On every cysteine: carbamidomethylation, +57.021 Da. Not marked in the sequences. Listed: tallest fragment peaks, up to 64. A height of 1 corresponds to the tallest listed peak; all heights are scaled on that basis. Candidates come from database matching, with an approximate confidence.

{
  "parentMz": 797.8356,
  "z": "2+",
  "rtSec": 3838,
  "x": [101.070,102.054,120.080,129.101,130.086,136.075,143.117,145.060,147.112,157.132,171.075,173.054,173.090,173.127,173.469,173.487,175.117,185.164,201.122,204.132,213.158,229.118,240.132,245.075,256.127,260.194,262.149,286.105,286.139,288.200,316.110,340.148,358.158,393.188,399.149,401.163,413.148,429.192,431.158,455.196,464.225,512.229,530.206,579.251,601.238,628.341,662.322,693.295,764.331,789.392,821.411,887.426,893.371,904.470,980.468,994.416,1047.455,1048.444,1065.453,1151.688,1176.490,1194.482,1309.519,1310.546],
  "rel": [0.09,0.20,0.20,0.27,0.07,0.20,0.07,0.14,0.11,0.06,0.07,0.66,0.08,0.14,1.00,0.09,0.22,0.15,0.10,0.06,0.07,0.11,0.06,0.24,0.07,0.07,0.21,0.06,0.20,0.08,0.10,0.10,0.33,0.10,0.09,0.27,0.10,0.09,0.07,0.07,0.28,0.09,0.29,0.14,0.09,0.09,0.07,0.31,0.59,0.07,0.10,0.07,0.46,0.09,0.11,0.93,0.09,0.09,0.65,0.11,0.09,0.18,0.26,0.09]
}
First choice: (+43.01)-ELDEATEANDAMSR [90%]
Formula: C61H99N19O29S
Mass error: -0.6 ppm
Bonds covered: 13 of 13
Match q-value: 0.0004
Protein: Myosin-11-like isoform X1 (ROHU_015601, A0A498NNZ3)
Location: 1747-1760
Residues whose order the peaks leave open: none
Fragment annotation:
y1	175.117
y2	262.149
y3	393.188
y4	464.225
y5	579.251
y6	693.295
y7	764.331
y8	893.371
y9	994.416
y10	1065.453
y12	1309.519
b1	173.054
b2	286.139
b3	401.163
b4	530.206
b5	601.238
y11-H2O	1176.490
a1	145.060
int(AT)	173.090
int(LD-CO)	201.122
int(LD)	229.118
int(DE)	245.075
int(DEA)	316.110
int(LDE-H2O)	340.148
int(LDE)	358.158
int(LDEA)	429.192
imm(E)	102.054

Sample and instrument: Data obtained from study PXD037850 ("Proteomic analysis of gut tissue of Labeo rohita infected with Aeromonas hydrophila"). Sample species: Labeo rohita. Recorded for this sample: material: intestine tissue; treatment: vehicle (PBS injection); time: 48 hours post infection. The proteins underwent trypsin digestion. Which instrument and fragmentation? Orbitrap Fusion and HCD.